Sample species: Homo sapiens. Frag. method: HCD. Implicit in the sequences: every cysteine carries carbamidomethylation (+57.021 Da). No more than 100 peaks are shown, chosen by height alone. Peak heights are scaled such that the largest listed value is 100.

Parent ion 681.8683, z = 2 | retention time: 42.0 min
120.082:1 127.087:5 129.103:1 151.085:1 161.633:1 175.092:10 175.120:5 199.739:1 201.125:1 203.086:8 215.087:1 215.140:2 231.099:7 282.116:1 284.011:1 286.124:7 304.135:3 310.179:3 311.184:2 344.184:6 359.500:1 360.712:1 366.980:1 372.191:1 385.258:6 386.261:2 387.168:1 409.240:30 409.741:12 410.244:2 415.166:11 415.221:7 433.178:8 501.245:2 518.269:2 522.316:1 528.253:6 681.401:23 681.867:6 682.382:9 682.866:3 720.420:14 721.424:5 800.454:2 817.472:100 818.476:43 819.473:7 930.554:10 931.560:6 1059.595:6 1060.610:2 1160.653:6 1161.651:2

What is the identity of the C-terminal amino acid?
That is arginine (R).

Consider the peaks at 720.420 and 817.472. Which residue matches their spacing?
Gap: 97.052 | Match: proline (P) | Residue mass: 97.053

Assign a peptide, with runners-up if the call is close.
#1 AMTELPPTHPIR (prob. 0.99)

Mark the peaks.
175.092 a2, 175.120 y1, 203.086 b2, 231.099 int(TE), 286.124 b3-H2O, 304.135 b3, 344.184 int(TEL), 360.712 y6 2+, 385.258 y3, 386.261 y3 isotope, 409.240 y7 2+, 409.741 y7 2+ isotope, 410.244 y7 2+ 2nd isotope, 415.166 b4-H2O, 433.178 b4, 522.316 y4, 528.253 b5-H2O, 681.867 parent 2+, 720.420 y6, 721.424 y6 isotope, 800.454 y7-NH3, 817.472 y7, 818.476 y7 isotope, 819.473 y7 2nd isotope, 930.554 y8, 931.560 y8 isotope, 1059.595 y9, 1160.653 y10, 1161.651 y10 isotope

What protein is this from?
14-3-3 protein epsilon (YWHAE, P62258), residues 159 to 170.

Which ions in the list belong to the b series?
b2, b3 and b4.

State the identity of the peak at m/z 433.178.
m/z 433.178 corresponds to b4, i.e. the first 4 residues (AMTE), charge 1+.